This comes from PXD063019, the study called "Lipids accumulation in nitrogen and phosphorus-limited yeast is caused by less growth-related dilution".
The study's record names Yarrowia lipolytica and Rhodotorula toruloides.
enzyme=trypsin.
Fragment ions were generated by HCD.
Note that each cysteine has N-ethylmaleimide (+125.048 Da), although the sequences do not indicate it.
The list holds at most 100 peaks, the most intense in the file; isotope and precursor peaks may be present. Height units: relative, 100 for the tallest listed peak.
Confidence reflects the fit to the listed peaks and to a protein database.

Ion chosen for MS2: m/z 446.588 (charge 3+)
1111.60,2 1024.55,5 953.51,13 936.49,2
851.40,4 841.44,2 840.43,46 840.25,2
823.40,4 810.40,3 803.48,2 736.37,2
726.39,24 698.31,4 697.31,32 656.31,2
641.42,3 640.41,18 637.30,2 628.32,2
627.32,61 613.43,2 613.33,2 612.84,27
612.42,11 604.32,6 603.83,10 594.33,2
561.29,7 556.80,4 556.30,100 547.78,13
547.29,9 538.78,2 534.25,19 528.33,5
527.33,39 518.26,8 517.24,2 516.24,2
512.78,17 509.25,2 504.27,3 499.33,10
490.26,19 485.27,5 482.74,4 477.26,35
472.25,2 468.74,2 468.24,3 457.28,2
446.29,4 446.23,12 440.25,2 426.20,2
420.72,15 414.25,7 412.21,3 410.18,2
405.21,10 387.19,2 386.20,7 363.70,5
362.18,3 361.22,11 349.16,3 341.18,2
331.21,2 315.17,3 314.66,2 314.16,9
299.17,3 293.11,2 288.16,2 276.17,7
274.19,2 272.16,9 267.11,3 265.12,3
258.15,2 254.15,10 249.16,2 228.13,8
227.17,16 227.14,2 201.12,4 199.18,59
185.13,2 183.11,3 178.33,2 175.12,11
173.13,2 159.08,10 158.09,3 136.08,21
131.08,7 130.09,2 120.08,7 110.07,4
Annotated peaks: [(175.12, "y1 +R"), (274.19, "y2 +V"), (361.22, "y3 +S"), (490.26, "y4 +E"), (627.32, "y5 +H"), (314.16, "y5++"), (726.39, "y6 +V"), (363.70, "y6++"), (840.43, "y7 +N"), (420.72, "y7++"), (953.51, "y8 +L"), (477.26, "y8++"), (1024.55, "y9 +A"), (512.78, "y9++"), (556.30, "y10++ +S"), (612.84, "y11++ +L"), (227.17, "b2 +IL"), (158.09, "y1-NH3"), (472.25, "y4-H2O"), (823.40, "y7-NH3"), (936.49, "y8-NH3"), (504.27, "y9-NH3++"), (547.29, "y10-H2O++"), (547.78, "y10-NH3++"), (603.83, "y11-H2O++"), (604.32, "y11-NH3++"), (199.18, "a2"), (131.08, "internal SA-CO"), (159.08, "internal SA"), (173.13, "internal LS-CO"), (183.11, "internal LS-H2O"), (185.13, "internal AL"), (201.12, "internal LS"), (228.13, "internal LN"), (254.15, "internal LSA-H2O"), (267.11, "internal HE"), (272.16, "internal LSA"), (299.17, "internal ALN"), (386.20, "internal SALN"), (110.07, "imm(H)"), (314.66, "y5++ iso1"), (556.80, "y10++ iso1"), (628.32, "y5 iso1")]
Peptide: ILSALNVHESVR (very high)
Monoisotopic mass: 1336.7463 Da | Intensity explained: 66% | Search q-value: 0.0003 | Observed mass: 1336.742 Da | Order taken from the database: none
Likely interfering peptide: RISGLIYEETR, 3+, precursor 446.24. Ions: y2 276.17, y3 405.21, b4 414.25, b5 527.33, y4 534.25, b6 640.41, y5 697.31, b7 803.48, y6 810.40